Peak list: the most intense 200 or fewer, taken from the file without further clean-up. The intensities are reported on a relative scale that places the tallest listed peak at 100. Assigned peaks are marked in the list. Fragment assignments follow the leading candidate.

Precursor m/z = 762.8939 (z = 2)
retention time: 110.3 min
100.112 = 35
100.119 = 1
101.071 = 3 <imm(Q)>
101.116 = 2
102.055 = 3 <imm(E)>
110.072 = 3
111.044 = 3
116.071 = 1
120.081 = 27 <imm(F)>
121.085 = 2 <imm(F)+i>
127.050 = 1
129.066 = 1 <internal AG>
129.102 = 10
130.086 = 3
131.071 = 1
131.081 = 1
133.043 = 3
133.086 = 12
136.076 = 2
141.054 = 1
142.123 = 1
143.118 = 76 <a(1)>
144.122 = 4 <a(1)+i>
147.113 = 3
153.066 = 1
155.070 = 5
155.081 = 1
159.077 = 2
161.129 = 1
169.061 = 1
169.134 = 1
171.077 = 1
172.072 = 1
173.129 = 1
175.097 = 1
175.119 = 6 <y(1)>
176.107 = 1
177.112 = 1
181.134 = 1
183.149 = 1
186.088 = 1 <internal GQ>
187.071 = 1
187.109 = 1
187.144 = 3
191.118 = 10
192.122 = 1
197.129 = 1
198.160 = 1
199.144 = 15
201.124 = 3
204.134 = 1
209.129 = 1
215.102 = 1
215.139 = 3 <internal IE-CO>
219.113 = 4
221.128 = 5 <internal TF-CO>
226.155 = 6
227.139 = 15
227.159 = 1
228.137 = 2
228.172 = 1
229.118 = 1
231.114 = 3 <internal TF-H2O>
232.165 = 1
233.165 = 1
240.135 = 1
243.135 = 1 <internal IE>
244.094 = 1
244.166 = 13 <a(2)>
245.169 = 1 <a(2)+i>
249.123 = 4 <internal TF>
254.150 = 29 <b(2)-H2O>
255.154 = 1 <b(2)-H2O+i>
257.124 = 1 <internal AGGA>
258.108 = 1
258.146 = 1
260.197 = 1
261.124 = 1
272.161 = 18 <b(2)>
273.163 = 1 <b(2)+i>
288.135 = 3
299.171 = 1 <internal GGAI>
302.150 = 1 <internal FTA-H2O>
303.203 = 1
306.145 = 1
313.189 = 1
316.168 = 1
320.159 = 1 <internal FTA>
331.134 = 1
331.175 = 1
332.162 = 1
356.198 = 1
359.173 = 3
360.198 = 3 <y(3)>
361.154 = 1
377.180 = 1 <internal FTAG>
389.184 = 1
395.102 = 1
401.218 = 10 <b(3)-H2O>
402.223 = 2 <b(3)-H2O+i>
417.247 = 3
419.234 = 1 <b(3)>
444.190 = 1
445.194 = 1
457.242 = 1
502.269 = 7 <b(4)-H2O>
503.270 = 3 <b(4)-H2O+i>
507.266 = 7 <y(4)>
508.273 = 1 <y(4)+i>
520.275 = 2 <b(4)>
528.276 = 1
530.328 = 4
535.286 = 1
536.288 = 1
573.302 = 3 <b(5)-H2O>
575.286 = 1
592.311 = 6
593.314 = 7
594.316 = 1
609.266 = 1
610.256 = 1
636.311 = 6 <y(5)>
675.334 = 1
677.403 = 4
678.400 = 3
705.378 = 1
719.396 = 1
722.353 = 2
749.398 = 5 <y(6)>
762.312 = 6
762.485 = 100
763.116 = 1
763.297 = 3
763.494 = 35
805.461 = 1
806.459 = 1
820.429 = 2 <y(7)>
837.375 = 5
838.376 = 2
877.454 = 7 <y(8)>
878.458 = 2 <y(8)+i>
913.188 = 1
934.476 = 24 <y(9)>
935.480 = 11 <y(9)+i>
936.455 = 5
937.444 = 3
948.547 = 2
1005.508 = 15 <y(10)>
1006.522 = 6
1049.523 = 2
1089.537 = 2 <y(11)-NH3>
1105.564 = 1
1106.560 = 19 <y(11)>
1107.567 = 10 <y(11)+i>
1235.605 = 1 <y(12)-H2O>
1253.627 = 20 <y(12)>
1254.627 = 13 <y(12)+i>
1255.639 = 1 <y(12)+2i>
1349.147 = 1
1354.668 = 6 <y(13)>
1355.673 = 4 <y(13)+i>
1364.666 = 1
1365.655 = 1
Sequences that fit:
* (cam)-LTFTAGGAIEFGQR: probable, 85%
Mods: carbamidomethylation on the N-terminus | Molecular formula: C68H105N19O21 | Monoisotopic mass: 1523.7732 Da | Error: +0.0 ppm | Backbone bonds with an ion: 12 of 13 | From protein: WW domain-binding protein 2 (WBP2, Q969T9) | Residues: 112-125 | Protein's organism: Homo sapiens | Residues whose order the peaks leave open: G12-Q13

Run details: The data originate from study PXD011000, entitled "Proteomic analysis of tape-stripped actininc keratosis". The sample is from Homo sapiens. Sample conditions: material: skin stratum corneum (tape strip); clinical group: actinic keratosis lesion. The peptides result from digestion with trypsin. Setup: Q Exactive, HCD.